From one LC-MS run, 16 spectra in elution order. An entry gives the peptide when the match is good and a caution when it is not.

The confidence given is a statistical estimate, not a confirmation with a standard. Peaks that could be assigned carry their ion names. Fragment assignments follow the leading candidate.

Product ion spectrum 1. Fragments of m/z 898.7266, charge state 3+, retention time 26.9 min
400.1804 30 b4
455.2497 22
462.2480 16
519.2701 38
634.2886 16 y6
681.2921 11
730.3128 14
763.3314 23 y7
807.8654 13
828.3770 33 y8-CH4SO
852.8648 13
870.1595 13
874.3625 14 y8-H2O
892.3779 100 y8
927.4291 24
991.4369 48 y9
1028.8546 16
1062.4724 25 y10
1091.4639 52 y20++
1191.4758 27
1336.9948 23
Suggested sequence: AAQELSETKEDGEDEAVEEDGPAM[+15.9949]K
Conf.: highly likely
Other candidates: none in contention
PTMs: oxidation on M24

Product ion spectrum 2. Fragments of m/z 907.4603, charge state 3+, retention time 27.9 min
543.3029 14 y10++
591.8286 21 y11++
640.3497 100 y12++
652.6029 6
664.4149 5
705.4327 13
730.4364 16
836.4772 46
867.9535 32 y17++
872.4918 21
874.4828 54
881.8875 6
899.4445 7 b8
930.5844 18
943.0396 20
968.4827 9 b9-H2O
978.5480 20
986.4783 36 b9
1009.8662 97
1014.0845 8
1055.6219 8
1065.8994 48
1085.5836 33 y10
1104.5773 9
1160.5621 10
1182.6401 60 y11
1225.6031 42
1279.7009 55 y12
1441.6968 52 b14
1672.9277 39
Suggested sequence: AEDIDKNISPPSSSPPPPSAEEVTKK
Conf.: about even
Other candidates: none in contention

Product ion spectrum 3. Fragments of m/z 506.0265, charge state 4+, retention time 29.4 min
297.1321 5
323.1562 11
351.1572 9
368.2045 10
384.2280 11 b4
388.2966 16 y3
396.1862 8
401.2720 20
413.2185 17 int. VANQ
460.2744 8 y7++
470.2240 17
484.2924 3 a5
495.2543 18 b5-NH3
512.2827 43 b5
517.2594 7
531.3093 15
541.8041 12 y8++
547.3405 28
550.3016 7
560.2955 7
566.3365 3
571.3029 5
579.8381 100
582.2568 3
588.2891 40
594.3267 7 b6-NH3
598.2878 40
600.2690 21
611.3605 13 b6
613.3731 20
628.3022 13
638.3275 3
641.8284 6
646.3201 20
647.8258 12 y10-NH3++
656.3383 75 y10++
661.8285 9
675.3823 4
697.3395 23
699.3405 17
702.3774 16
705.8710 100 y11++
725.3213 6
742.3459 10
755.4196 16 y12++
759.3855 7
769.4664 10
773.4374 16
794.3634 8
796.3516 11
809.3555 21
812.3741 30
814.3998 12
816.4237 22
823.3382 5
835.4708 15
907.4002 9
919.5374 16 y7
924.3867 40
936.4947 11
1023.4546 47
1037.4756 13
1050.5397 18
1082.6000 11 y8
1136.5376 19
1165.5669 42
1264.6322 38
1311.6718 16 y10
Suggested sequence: VVANQVVDNYYRPDLKK
Conf.: highly likely
Other candidates: none in contention
PTMs: none

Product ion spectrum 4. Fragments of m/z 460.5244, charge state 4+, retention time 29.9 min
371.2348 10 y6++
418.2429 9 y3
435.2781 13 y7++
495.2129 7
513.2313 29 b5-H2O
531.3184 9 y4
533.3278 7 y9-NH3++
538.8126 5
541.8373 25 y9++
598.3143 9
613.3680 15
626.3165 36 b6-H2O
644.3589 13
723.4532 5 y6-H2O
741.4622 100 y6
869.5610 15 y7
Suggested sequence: ESAKDIINVKPLIDRK
Conf.: highly likely
Other candidates: none in contention
PTMs: none

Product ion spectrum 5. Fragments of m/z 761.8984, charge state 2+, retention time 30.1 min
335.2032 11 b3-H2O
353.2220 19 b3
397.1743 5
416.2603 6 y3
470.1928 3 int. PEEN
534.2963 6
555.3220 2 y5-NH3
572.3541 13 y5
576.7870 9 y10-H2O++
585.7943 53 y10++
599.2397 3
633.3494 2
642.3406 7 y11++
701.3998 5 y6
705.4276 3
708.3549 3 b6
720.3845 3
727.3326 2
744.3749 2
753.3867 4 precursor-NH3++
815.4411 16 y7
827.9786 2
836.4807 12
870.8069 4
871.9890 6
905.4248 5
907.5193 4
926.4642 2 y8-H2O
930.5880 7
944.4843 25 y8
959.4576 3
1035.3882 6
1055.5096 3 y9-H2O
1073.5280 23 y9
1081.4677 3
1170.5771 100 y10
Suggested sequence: [-17.0265]-QKLPEENEGVIQR
Conf.: almost certain
Other candidates: none in contention
PTMs: cyclisation to pyroglutamate on the N-terminus

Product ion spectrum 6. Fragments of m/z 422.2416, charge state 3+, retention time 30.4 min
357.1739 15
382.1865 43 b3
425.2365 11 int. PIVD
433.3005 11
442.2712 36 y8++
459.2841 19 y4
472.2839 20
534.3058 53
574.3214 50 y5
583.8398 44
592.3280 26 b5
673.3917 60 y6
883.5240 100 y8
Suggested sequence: MIHPIVDQLAK
Conf.: highly likely
Other candidates: none in contention
PTMs: none

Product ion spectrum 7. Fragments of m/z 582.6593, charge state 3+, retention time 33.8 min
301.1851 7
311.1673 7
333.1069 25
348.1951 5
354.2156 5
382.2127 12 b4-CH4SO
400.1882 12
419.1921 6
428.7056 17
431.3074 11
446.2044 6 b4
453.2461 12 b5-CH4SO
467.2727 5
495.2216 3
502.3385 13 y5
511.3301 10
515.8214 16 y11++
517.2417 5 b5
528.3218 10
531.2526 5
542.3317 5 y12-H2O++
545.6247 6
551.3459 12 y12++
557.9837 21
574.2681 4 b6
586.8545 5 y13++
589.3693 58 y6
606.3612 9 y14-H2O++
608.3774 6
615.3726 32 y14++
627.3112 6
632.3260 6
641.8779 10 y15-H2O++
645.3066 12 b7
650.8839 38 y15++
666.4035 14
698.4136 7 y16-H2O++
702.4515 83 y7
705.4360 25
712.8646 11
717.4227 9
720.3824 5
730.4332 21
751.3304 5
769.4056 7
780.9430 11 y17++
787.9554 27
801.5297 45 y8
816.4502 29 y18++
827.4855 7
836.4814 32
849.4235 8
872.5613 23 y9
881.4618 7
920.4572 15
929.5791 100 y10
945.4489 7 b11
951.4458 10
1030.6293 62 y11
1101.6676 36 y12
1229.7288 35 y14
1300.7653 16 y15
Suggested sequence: NAM[+15.9949]LAGAATGAVLSAVGKK
Conf.: almost certain
Other candidates: none in contention
PTMs: oxidation on M3

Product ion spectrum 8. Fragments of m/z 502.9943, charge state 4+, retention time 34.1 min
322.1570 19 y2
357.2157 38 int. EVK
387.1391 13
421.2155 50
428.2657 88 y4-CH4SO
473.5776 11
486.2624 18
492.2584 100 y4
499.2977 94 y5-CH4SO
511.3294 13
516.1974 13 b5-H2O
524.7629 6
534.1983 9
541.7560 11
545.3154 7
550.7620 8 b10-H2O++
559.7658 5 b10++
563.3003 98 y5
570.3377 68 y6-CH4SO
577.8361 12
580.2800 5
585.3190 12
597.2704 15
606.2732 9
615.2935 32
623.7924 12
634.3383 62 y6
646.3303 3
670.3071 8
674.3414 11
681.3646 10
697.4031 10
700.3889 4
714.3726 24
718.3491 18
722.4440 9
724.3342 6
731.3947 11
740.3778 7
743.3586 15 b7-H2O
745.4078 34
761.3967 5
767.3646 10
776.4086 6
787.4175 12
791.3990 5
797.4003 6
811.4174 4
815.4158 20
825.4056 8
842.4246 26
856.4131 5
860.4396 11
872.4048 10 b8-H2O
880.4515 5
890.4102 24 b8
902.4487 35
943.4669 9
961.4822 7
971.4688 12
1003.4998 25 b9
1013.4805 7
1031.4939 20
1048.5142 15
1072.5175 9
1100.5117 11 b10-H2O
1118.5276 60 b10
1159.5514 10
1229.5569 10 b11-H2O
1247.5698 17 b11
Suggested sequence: DTSTEVKELDEQAAAVM[+15.9949]R
Conf.: almost certain
Other candidates: none in contention
PTMs: oxidation on M17

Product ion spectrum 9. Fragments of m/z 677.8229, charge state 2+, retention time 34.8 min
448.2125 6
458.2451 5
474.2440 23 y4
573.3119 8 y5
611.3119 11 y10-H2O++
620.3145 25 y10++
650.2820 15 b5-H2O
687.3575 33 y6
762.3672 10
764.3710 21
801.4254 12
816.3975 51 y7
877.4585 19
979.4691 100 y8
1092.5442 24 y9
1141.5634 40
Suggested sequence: DFLYENVANNR
Conf.: almost certain
Other candidates: none in contention
PTMs: none

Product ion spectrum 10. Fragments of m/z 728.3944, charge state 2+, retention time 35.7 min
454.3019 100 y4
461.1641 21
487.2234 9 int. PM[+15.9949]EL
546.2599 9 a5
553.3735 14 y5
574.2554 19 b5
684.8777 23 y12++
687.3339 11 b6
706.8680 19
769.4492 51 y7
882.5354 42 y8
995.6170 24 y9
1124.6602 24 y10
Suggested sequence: SPM[+15.9949]ELISEVPPIK
Conf.: almost certain
Other candidates: none in contention
PTMs: oxidation on M3

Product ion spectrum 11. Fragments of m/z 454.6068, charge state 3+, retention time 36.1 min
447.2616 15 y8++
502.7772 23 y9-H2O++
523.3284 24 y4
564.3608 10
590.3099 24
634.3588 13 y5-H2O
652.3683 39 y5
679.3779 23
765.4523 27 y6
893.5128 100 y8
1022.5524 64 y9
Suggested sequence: LLLEGAIETFKK
Conf.: highly likely
Other candidates: none in contention
PTMs: none

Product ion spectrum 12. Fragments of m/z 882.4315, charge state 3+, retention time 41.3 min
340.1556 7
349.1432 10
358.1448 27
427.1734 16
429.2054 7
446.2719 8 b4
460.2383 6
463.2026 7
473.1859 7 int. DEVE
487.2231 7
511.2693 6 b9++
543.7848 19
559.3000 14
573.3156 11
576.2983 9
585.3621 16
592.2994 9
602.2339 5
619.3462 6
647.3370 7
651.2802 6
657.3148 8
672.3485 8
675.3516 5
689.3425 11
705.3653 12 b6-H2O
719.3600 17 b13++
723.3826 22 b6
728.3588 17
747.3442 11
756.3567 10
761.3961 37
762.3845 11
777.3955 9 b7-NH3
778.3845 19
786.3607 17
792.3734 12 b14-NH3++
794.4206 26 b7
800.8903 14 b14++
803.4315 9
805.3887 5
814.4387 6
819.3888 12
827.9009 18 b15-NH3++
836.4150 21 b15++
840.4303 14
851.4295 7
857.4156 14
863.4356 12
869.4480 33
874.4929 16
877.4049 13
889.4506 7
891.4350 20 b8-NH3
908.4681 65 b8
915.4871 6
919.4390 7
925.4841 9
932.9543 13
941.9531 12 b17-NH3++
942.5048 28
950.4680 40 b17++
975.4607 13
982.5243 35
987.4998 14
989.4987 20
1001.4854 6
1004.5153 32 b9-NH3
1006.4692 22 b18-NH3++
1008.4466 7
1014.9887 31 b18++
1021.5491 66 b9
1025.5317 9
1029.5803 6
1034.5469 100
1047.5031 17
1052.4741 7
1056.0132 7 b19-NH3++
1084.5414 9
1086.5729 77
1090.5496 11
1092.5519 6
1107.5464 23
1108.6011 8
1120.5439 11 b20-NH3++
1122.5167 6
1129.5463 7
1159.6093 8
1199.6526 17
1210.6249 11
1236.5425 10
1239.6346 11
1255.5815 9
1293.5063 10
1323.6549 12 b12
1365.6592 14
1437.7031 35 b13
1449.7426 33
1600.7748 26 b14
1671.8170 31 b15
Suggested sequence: FAKVNYANISTNNYALDEVEEVAA
Conf.: highly likely
Other candidates: none in contention
PTMs: none

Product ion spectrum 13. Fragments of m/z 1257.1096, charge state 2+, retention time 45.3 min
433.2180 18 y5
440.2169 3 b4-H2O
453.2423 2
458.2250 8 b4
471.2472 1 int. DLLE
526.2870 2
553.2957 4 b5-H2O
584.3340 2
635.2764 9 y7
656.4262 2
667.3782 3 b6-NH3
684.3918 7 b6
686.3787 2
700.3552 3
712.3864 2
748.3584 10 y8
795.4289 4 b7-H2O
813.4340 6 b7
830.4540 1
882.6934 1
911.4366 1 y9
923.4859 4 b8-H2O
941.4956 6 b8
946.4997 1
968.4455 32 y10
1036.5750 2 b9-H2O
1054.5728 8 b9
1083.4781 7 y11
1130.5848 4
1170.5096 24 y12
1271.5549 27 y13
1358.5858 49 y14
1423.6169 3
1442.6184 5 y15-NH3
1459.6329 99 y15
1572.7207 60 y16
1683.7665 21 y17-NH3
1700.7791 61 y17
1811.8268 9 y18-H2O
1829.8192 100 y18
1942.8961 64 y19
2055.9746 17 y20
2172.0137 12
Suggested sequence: TQLDLLEQLTSTSDGYLSDGGGSR
Conf.: almost certain
Other candidates: none in contention
PTMs: none

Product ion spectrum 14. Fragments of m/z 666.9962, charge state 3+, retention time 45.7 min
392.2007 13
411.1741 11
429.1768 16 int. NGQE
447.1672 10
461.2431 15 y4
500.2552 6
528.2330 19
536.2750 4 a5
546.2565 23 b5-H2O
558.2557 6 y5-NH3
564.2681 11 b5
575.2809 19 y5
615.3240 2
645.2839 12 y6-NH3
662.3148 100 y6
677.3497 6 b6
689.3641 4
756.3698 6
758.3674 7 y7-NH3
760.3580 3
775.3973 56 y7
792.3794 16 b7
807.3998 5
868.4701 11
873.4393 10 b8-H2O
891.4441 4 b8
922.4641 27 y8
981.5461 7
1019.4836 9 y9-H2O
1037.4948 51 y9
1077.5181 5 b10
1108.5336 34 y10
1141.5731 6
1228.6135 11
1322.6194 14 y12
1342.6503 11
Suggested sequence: EFTSVIDVADFLSNGQEK
Conf.: almost certain
Other candidates: none in contention
PTMs: none

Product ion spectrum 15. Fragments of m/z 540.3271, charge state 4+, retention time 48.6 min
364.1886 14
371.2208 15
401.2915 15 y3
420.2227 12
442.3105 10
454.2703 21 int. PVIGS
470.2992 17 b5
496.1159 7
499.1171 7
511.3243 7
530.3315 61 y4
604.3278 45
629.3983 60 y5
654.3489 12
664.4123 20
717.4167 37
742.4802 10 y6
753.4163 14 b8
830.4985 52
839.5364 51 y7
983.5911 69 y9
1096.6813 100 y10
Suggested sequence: IVTGVPDAIPVIGSPLVELLR
Conf.: highly likely
Other candidates: none in contention
PTMs: none

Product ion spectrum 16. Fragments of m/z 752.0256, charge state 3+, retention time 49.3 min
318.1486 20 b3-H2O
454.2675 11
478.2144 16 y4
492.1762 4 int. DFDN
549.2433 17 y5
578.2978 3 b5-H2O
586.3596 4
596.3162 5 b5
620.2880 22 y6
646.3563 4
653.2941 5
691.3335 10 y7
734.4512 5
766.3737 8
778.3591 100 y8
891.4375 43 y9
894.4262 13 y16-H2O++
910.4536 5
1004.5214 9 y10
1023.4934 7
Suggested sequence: STFLFYDFDNLISAAASEDK
Conf.: highly likely
Other candidates: none in contention
PTMs: none

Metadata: Derived from Arabidopsis thaliana. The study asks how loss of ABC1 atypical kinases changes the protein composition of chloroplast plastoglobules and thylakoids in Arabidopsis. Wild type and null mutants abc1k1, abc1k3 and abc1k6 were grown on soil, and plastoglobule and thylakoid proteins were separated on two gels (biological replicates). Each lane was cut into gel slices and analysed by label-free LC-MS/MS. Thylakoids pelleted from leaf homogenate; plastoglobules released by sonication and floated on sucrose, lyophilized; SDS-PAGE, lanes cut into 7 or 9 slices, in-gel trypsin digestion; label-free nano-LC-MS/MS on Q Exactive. Sample details: strain: Col-0; time: 2.5 weeks growth; medium: soil, 16 hour photoperiod. enzyme=trypsin. The mass spectrometer was Q Exactive.